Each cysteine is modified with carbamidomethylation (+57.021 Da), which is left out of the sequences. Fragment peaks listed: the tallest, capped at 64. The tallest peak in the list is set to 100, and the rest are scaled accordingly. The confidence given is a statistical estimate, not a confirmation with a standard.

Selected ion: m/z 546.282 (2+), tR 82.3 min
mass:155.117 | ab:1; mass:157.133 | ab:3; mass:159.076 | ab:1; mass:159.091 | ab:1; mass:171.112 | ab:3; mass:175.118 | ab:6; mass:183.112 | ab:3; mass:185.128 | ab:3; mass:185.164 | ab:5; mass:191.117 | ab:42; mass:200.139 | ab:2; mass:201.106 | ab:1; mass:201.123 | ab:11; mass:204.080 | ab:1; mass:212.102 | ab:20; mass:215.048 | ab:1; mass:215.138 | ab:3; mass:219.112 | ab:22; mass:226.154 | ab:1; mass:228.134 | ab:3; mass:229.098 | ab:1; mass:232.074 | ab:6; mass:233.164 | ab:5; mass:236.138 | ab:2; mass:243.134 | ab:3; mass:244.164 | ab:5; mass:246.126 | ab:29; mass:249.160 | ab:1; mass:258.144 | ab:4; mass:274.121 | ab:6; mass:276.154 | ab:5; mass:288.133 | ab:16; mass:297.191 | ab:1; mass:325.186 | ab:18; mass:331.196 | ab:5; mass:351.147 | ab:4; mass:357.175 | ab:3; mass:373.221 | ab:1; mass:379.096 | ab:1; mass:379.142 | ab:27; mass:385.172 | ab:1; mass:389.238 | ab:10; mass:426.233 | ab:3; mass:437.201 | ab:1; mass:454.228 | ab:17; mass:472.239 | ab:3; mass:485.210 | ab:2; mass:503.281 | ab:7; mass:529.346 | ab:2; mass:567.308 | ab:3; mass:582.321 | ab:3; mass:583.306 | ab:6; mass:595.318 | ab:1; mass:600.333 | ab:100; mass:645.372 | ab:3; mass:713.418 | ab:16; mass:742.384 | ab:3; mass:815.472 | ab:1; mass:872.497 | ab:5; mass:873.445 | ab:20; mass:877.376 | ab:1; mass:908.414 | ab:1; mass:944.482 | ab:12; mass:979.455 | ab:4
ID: FACLPNLEK
Probability: 50%
Alternative assignments: FACIPNLEK (prob. 50%)
The sequence fits with Ile and with Leu.
Neutral mass: 1090.549 Da
Fragment ions (first sequence):
191.117 → a2
200.139 → int. NL-CO
204.080 → int. AC-CO
212.102 → int. PN
215.138 → int. LE-CO
219.112 → b2
228.134 → int. NL
232.074 → int. AC
243.134 → int. LE
246.126 → int. CL-CO
258.144 → y2-H2O
274.121 → int. CL
276.154 → y2
325.186 → int. LPN
351.147 → a3
357.175 → int. NLE
379.142 → b3
389.238 → y3
454.228 → int. PNLE
503.281 → y4
582.321 → y5-H2O
583.306 → y5-NH3
600.333 → y5
713.418 → y6
873.445 → y7
944.482 → y8

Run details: The proteins had been digested by trypsin. Run on Q Exactive.